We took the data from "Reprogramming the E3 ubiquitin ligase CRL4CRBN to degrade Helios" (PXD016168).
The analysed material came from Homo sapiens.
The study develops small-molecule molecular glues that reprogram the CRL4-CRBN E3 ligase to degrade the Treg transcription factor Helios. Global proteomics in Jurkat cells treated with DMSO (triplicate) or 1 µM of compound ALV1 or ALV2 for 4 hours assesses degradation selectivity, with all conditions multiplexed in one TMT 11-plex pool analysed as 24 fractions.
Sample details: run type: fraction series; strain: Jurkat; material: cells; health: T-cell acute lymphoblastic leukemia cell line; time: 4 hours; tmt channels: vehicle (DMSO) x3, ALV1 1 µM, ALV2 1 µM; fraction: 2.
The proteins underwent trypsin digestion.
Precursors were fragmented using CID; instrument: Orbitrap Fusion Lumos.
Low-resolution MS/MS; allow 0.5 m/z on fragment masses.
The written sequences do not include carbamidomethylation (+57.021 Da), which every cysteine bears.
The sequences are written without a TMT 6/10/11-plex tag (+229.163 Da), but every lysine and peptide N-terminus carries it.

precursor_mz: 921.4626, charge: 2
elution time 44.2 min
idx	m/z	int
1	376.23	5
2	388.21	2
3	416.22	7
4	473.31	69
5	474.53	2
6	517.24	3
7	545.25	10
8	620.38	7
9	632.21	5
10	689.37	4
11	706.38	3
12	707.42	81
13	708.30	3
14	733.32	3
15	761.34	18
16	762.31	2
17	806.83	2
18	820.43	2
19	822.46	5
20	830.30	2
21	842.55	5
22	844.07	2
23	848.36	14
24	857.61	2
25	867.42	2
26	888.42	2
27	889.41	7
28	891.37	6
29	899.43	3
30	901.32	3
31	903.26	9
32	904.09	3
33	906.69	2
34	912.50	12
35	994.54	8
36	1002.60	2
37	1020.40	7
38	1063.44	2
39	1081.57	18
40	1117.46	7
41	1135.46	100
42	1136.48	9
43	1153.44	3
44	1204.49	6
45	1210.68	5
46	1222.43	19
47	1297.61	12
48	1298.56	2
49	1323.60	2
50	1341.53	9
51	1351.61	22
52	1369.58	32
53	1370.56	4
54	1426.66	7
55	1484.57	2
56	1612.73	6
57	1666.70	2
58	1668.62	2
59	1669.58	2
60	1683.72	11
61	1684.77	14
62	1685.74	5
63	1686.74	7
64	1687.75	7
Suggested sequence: GEESESATDSFPK 99%
Calculated monoisotopic mass: 1840.9096 Da | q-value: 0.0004 | Order not shown by the fragments: G1-E2, A7-T8
What each peak is: 1135.46 is b9 | 707.42 is y4 | 473.31 is y2 | 1369.58 is b11 | 1351.61 is b11-H2O | 1222.43 is b10 | 761.34 is b5 | 1081.57 is y8 | 848.36 is b6 | 912.50 is prec-H2O(2+) | 1297.61 is y10 | 545.25 is b3 | 1341.53 is a11 | 1136.48 is b9+i | 994.54 is y7 | 620.38 is y3 | 416.22 is b2 | 1020.40 is b8 | 1117.46 is b9-H2O | 1426.66 is y11 | 1204.49 is b10-H2O | 891.37 is a7 | 632.21 is b4 | 376.23 is y1 | 822.46 is y5 | 1210.68 is y9 | 1370.56 is b11+i | 689.37 is y4-H2O | 708.30 is y4+i | 901.32 is b7-H2O | 517.24 is a3 | 733.32 is a5 | 1298.56 is y10+i | 762.31 is b5+i | 388.21 is a2 | 830.30 is b6-H2O